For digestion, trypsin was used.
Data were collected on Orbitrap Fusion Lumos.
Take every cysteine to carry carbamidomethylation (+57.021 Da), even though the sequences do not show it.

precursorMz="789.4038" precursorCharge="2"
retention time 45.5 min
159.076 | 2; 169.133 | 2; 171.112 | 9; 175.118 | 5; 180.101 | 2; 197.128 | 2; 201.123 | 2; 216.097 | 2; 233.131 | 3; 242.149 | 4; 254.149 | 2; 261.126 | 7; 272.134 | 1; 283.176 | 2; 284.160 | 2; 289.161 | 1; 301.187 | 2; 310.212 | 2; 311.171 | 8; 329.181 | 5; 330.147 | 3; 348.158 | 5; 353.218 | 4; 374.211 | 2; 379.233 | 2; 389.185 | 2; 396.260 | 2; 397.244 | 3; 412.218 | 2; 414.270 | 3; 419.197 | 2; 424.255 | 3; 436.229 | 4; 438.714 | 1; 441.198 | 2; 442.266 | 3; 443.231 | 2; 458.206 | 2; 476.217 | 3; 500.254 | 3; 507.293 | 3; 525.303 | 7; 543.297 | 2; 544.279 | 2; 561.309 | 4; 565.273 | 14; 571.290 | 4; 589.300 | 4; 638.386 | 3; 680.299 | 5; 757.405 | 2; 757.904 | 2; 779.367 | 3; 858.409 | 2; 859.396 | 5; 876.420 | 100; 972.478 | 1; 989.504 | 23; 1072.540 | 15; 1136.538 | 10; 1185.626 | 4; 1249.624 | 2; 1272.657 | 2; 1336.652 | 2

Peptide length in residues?
Peptide length = 14 residues.

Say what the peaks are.
y7: 876.420
y8: 989.504
y9-CH4SO: 1072.540
y4: 565.273
y9: 1136.538
b2: 171.112
b4-H2O: 311.171
b6-CH4SO: 525.303
internal LM(ox): 261.126
y7-NH3: 859.396
internal SLM(ox): 348.158
b4: 329.181
y5: 680.299
y1: 175.118
y3: 436.229
b3: 242.149
a6: 561.309
y10-CH4SO: 1185.626
b6: 589.300
b6-H2O: 571.290
internal LM(ox)-CO: 233.131
y6: 779.367
b7-CH4SO: 638.386
internal SLM(ox)-H2O: 330.147
a5: 414.270
b5: 442.266
b5-H2O: 424.255
internal PV: 197.128
internal ASLM(ox): 419.197
y10: 1249.624
internal LM(ox)I: 374.211
internal GAS: 216.097
y7-H2O: 858.409
a4: 301.187
y11-CH4SO: 1272.657
internal PVDE: 441.198
precursor-CH4SO^2+i: 757.904
internal SL: 201.123
internal IPV: 310.212
precursor-CH4SO^2: 757.405
internal PV-CO: 169.133
y11: 1336.652
internal AS: 159.076
y7^2: 438.714
y2-NH3: 272.134
y2: 289.161
y8-NH3: 972.478

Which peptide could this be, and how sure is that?
LGASLM(ox)IPVDEFNR, 99%

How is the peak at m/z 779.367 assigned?
It is y6 at m/z 779.367: the last 6 residues (VDEFNR), charge 1+.

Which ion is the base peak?
Peak at m/z 876.420, assigned y7: the last 7 residues (PVDEFNR), charge 1+.

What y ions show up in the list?
y1, y2, y3, y4, y5, y6, y7, y8, y9, y10 and y11.

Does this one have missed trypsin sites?
None.